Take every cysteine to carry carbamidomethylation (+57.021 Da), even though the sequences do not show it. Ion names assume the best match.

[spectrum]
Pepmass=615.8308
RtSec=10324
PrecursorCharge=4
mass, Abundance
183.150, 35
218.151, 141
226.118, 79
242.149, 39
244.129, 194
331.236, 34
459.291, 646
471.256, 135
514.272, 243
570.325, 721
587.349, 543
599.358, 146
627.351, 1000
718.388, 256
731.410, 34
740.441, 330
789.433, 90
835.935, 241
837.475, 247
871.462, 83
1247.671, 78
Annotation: {"218.151": "y2 +AK", "331.236": "y3 +L", "459.291": "y5 +GA", "587.349": "y6 +Q", "718.388": "y7 +M", "789.433": "y8 +A", "244.129": "b2 +KD", "471.256": "b4 +NL", "570.325": "b5 +V", "627.351": "b6 +G", "837.475": "b8 +PL", "835.935": "b15(2+)", "871.462": "b16(2+) +A", "226.118": "b2-18", "242.149": "int(GAL)"}
Match: KDNLVGPLIDKQSFDAMQGALAK at M+1
Probability correct: 90%
Also possible: nothing close
PTMs: none
Elemental formula: C108H179N29O34S
Precursor neutral mass: 2459.294 Da (M+1 peak)
Order not fixed by the main ion series: K1-D2, N3-L4, P7-L8, I9-D15, G19-A20, A22-K23

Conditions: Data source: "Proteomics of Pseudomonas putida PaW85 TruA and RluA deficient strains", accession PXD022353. Derived from Pseudomonas putida KT2440. Sample conditions: strain: PaW85 (KT2440 isogenic); material: whole cells; genotype: rluA deletion; medium: M9 glucose + casamino acids; time: mid-log phase. Proteolysis was carried out with trypsin. Spectra from LTQ Orbitrap XL.